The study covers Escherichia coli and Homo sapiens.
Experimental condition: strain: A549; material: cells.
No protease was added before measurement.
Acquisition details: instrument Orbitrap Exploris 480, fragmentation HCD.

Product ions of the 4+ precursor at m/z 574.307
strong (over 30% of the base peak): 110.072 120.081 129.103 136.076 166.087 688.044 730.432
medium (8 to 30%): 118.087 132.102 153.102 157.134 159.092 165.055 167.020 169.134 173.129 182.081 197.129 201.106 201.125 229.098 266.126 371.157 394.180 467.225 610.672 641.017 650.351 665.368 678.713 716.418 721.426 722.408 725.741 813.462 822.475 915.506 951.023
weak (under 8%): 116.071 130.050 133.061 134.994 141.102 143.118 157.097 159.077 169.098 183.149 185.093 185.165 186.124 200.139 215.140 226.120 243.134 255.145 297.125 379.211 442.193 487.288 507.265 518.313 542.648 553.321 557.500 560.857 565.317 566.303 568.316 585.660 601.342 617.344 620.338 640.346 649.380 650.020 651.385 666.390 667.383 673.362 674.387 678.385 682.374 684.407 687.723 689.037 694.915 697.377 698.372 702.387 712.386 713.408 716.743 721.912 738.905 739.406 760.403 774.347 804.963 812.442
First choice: GAHLQGGAKRVIISAPSADAPMF - 0.99
PTMs: none
Theoretical neutral mass: 2293.2001 Da
Matched intensity: 35%
Bonds covered: 11 of 22
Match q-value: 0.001
Precursor neutral mass: 2293.199 Da
Fragment assignments:
120.08 immonium F
110.07 immonium H
730.43 b15++
166.09 y1
915.51 b19++
371.16 internal PSAD
610.67 b19+++
394.18 y3
266.13 b3
721.43 b15-H2O++
951.02 b20++
822.48 b17++
813.46 b17-H2O++
722.41 b15-NH3++ isotope
651.39 b13++
694.92 b14++
721.91 b15-NH3++
507.27 b5
442.19 internal PSADA
379.21 b4
297.13 y2
487.29 b15+++